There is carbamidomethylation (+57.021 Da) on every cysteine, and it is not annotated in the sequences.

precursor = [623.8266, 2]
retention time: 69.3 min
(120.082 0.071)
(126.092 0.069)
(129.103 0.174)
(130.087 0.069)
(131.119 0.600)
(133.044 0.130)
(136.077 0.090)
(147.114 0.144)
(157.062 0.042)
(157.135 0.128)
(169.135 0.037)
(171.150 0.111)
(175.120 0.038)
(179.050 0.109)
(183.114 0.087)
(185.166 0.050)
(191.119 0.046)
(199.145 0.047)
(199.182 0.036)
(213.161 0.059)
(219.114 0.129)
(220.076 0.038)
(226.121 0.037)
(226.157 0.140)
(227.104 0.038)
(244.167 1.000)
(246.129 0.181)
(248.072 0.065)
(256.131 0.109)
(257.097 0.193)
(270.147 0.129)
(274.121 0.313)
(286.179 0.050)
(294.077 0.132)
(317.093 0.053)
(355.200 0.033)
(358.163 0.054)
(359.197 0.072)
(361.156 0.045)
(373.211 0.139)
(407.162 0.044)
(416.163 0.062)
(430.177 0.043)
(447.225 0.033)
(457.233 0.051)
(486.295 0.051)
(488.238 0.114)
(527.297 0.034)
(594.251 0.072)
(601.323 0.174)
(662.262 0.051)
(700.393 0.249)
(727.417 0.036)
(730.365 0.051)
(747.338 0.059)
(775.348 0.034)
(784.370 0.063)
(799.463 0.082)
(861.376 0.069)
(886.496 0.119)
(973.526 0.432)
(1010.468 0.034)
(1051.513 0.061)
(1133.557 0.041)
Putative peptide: LCSSVVIEDPK, high
Intensity explained: 59%
Bond coverage: 10 of 10
Residues whose order the peaks leave open: none
Annotation:
147.114 y1
244.167 y2
359.197 y3
488.238 y4
601.323 y5
700.393 y6
799.463 y7
886.496 y8
973.526 y9
1133.557 y10
274.121 b2
361.156 b3
129.103 y1-18
130.087 y1-17
226.157 y2-18
430.177 b4-18
246.129 a2
171.150 internal VV-28
185.166 internal VI-28
199.145 internal VV
213.161 internal VI
220.076 internal CS-28
248.072 internal CS
286.179 internal SVV
358.163 internal IED
373.211 internal SSVV
457.233 internal VIED
133.044 C(cam) immonium

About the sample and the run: Organism of origin: Homo sapiens. Sample conditions: method: Q Exactive, LC-MS/MS. For digestion, trypsin was used. Fragmentation: HCD.